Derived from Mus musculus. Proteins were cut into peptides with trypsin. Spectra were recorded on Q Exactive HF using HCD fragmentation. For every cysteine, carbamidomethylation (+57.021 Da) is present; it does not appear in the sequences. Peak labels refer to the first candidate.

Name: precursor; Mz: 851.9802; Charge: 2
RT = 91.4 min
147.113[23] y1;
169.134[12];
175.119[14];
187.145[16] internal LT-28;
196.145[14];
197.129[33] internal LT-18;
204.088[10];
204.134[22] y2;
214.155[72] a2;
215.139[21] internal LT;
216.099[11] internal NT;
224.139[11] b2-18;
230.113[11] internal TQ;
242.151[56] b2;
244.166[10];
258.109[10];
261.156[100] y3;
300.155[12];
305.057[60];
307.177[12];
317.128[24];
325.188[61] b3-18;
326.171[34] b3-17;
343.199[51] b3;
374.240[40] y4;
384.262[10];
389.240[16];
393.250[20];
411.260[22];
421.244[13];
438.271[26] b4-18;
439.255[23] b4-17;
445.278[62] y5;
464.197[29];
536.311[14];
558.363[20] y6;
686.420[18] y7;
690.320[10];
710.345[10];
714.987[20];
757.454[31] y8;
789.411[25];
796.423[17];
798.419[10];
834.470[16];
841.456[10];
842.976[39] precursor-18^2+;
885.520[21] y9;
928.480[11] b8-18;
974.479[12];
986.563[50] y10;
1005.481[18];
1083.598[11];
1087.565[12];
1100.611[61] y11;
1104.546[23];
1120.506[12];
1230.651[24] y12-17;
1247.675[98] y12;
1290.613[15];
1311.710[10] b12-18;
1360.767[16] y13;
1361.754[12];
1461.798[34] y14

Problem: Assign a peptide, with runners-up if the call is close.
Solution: QLTIFNTQAQIAIGGK, 99%

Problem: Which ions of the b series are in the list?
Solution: b2 and b3.

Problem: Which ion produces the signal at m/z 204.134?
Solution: The peak at m/z 204.134 is y2: the last 2 residues (GK), charge 1+.